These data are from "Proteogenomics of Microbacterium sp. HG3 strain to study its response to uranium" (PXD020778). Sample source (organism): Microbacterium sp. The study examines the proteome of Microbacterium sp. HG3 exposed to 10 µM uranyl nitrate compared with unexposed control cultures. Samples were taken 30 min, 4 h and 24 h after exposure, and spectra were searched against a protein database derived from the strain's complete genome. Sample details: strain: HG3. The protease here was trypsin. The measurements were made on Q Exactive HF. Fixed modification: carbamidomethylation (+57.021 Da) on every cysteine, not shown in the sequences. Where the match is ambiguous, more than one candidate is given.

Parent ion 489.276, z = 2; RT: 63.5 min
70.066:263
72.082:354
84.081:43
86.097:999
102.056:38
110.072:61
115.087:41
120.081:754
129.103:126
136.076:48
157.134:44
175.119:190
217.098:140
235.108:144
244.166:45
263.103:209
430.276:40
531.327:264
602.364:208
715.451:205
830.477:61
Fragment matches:
  86.097 imm(L/I)
  120.081 imm(F)
  175.119 y1
  235.108 a2
  263.103 b2
  430.276 y4
  531.327 y5
  602.364 y6
  715.451 y7
  830.477 y8
Suggested sequence: FDLATAIAR (prob. 90%) / FDLAATLAR (prob. 5%)
PTMs: none
Chemical formula: C44H72N12O13
Intensity explained: 72%
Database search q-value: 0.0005